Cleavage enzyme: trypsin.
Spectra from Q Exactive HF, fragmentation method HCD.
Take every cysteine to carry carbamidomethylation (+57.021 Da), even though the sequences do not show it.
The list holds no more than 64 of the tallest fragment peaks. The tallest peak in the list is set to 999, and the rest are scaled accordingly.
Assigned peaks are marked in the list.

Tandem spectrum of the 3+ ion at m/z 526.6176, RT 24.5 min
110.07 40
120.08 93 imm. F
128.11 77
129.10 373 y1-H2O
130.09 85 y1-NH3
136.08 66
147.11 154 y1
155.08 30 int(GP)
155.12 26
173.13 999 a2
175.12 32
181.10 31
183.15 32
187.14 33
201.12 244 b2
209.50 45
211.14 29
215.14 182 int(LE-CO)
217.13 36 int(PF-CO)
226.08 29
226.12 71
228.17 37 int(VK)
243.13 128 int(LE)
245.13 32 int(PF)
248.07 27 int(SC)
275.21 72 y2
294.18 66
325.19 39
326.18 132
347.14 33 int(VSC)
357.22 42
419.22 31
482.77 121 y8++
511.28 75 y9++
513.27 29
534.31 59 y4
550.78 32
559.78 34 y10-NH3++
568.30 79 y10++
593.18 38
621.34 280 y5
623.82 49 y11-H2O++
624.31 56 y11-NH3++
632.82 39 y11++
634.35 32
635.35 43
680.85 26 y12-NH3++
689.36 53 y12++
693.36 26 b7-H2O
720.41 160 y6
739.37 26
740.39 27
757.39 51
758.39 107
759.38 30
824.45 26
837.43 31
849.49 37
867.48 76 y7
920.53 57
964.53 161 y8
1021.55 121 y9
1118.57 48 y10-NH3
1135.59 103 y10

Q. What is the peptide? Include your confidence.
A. TVLENGPFVSCVKK - 0.99

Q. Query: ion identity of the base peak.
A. The peak at m/z 173.13 belongs to a2, i.e. the first 2 residues (TV), charge 1+, minus CO.

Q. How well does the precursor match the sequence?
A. The m/z should be 526.6167 in theory, so the error is +1.7 ppm.

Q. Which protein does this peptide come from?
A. Serotransferrin (TF, A0A452RUE7, Ursus americanus), residues 48 to 61; it is shared, with other genes numbering 2.

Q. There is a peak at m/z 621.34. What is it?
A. m/z: 621.34 | Ion: y5 | Description: the last 5 residues (SCVKK), charge 1+